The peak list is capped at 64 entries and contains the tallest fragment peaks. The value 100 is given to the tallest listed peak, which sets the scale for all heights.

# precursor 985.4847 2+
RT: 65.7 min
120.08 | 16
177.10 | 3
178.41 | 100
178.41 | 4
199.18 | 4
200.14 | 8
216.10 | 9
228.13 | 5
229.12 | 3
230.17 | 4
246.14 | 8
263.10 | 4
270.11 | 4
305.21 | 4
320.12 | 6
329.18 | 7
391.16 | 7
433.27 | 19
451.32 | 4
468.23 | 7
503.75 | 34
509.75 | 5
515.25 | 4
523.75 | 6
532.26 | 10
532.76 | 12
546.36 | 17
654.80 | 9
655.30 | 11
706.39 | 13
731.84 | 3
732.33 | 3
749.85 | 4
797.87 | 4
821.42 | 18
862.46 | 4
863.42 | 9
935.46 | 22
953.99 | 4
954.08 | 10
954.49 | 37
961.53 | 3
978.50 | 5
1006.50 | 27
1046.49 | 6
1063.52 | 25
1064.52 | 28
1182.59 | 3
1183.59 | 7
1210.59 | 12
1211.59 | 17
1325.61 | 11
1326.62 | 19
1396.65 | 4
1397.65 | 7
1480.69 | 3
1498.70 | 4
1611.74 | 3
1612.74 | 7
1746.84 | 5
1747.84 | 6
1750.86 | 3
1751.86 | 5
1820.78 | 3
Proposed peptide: [+304.2071]-QLC[+57.0215]DNAGFDATNILN (0.99)
Calculated monoisotopic mass: 1968.9536 Da | Bonds covered: 12 of 14 | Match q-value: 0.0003 | Protein: T-complex protein 1 subunit eta (CCT7, Q99832) | Residues: 448-462 | Observed mass: 1968.955 Da | Cleavage: one end was not made by the enzyme
Ion assignments: 1064.52 (b7 iso1); 1006.50 (b6); 1063.52 (b7); 935.46 (b5); 433.27 (b1); 821.42 (b4); 546.36 (b2); 1211.59 (b8 iso1); 120.08 (imm(F)); 706.39 (b3); 1210.59 (b8); 1325.61 (b9); 246.14 (y2); 329.18 (int. TNI); 391.16 (int. AGFD); 1397.65 (b10 iso1); 320.12 (int. GFD); 1046.49 (b7-NH3); 228.13 (y2-H2O); 978.50 (a6); 1396.65 (b10); 305.21 (intact tag); 1611.74 (b12); 1182.59 (a8); 229.12 (y2-NH3)

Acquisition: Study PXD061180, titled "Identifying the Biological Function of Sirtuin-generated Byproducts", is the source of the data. The material is from Homo sapiens. Recorded for this sample: strain: HCT116; material: cell lysate; extract: soluble fraction after 48-58 °C heat gradient; multiplexed treatments: water control, O-acetyl-ADP-ribose, ADP-ribose, nicotinamide, NAD, AMP (1 mM each). Proteins were proteolysed with trypsin. Instrument: Orbitrap Fusion Lumos (fragmentation by HCD).